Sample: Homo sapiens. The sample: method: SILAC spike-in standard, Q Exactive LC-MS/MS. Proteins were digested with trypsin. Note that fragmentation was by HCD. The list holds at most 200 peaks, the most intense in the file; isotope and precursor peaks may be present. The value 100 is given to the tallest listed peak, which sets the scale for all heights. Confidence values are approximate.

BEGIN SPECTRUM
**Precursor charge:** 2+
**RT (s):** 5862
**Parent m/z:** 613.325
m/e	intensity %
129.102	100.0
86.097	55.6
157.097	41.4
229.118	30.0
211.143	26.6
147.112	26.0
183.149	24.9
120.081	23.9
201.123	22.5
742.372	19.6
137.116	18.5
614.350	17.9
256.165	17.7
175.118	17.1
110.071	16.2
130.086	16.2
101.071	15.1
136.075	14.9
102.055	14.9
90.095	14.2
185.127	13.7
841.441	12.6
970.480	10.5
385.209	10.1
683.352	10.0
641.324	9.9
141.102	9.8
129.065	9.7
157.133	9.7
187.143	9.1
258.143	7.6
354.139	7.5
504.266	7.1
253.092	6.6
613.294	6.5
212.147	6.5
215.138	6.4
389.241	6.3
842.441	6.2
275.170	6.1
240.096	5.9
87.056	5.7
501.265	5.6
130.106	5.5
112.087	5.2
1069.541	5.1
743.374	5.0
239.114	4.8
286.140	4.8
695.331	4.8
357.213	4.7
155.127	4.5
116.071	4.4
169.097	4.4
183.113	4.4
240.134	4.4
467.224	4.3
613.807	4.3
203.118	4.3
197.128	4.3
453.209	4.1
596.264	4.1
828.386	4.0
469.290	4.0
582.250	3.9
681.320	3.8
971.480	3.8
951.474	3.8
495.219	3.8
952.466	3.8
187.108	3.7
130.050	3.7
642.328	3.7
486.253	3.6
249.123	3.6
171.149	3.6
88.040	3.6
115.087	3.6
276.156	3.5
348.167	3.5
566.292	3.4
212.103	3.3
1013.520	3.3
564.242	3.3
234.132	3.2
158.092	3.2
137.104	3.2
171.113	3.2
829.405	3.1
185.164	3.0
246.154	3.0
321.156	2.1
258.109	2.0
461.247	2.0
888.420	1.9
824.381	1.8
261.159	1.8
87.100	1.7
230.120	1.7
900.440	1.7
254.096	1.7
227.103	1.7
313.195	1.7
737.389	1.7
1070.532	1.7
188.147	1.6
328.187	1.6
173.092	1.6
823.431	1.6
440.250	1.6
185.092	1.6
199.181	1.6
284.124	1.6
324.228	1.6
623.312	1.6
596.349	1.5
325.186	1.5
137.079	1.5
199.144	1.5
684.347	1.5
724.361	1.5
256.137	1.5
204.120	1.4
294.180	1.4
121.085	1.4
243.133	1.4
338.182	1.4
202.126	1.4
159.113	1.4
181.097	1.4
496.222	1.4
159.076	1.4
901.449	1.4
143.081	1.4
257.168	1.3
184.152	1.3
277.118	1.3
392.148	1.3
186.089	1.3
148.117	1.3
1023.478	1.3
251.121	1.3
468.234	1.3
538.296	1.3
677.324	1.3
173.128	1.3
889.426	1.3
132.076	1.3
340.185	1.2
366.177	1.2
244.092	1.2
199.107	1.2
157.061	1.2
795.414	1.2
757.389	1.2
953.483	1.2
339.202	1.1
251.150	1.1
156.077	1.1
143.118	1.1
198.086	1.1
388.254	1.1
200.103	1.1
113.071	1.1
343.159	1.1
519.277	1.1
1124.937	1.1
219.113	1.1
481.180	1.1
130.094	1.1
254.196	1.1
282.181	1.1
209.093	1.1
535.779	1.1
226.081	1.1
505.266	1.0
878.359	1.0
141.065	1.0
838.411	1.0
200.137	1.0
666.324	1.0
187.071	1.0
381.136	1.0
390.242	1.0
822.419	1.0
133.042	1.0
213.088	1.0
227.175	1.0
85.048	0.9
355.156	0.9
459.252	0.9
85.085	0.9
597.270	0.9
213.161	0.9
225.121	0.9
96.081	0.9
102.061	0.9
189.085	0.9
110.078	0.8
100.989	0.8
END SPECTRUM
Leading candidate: GVVEVTHDLQ[Deamidated]K (0.99)
Mods: deamidation on Q10
Molecular formula: C53H88N14O19
Calculated mass: 1224.6350 Da
Share of listed intensity explained: 51%
From protein: Serpin H1 (SERPINH1, P50454)
Location: 309-319
Protein's organism: Homo sapiens
Neutral mass: 1224.635 Da
Fragment matches: 129.102 = a2; 86.097 = L/I immonium; 157.097 = b2; 229.118 = internal-VE; 147.112 = y1; 201.123 = internal-VT; 742.372 = y6; 256.165 = b3; 110.071 = H immonium; 130.086 = y1-NH3; 102.055 = E immonium; 841.441 = y7; 970.480 = y8; 385.209 = b4; 641.324 = y5; 258.143 = y2-H2O; 354.139 = internal-THD; 504.266 = y4; 253.092 = internal-HD; 215.138 = internal-LQ[Deamidated]-CO; 389.241 = y3; 842.441 = y7+i; 1069.541 = y9; 743.374 = y6+i; 239.114 = internal-TH; 357.213 = a4; 183.113 = internal-VT-H2O; 467.224 = internal-EVTH; 453.209 = internal-VTHD; 971.480 = y8+i; 495.219 = internal-HDLQ[Deamidated]; 642.328 = y5+i; 486.253 = y4-H2O; 171.149 = internal-VV-CO; 88.040 = D immonium; 276.156 = y2; 87.100 = L/I immonium+i; 230.120 = internal-VE+i; 254.096 = internal-HD+i; 328.187 = internal-VVE; 823.431 = y7-H2O; 623.312 = y5-H2O; 199.144 = internal-VV; 724.361 = y6-H2O; 243.133 = internal-LQ[Deamidated]; 338.182 = internal-VTH; 202.126 = internal-VT+i; 496.222 = internal-HDLQ[Deamidated]+i; 257.168 = b3+i; 148.117 = y1+i; 173.128 = internal-VT-CO; 366.177 = internal-HDL; 505.266 = y4+i; 390.242 = y3+i